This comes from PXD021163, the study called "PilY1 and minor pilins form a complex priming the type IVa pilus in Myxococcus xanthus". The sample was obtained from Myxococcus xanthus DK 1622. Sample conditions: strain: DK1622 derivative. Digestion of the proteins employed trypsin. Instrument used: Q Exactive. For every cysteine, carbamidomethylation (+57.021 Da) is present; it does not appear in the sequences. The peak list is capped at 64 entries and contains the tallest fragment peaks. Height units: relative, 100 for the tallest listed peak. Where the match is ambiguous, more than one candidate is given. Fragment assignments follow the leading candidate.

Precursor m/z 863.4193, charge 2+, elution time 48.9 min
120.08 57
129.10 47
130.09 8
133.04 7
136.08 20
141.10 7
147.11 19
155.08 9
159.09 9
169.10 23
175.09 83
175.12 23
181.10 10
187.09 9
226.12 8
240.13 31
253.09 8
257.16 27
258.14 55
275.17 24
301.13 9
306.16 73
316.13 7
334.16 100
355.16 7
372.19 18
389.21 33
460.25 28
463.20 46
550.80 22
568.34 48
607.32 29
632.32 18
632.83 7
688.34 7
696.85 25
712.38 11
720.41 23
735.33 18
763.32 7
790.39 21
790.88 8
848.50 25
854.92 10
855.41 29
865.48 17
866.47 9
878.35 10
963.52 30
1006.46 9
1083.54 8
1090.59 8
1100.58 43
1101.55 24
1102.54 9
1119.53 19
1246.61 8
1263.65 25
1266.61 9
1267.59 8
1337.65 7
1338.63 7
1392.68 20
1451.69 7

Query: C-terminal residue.
That is lysine (K).

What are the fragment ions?
immonium F at 120.08 | y1-H2O+ at 129.10 | y1-NH3+ at 130.09 | immonium Y at 136.08 | y1+ at 147.11 | immonium W at 159.09 | int. HD at 253.09 | y2-H2O+ at 257.16 | y2-NH3+ at 258.14 | y2+ at 275.17 | int. YH at 301.13 | a2+ at 306.16 | int. WE at 316.13 | b2+ at 334.16 | y3-NH3+ at 372.19 | y3+ at 389.21 | y4+ at 460.25 | b3+ at 463.20 | y9++ at 550.80 | y5+ at 607.32 | y10++ at 632.32 | y11-NH3++ at 688.34 | y11++ at 696.85 | y6+ at 720.41 | b5+ at 763.32 | y7+ at 848.50 | precursor-NH3++ at 854.92 | b6+ at 878.35 | y8+ at 963.52 | b7+ at 1006.46 | y9-NH3+ at 1083.54 | y9+ at 1100.58 | b8+ at 1119.53 | y10-NH3+ at 1246.61 | y10+ at 1263.65 | b9+ at 1266.61 | b10+ at 1337.65 | y11+ at 1392.68 | b11+ at 1451.69

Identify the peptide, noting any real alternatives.
FWEYHDKLFANQK (probable)

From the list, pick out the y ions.
y1, y2, y3, y4, y5, y6, y7, y8, y9, y10 and y11.

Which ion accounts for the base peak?
You are looking at b2+ at m/z 334.16, which corresponds to the first 2 residues (FW), charge 1+.

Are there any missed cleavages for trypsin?
1 altogether: after K7.

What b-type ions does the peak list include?
b2, b3, b5, b6, b7, b8, b9, b10 and b11.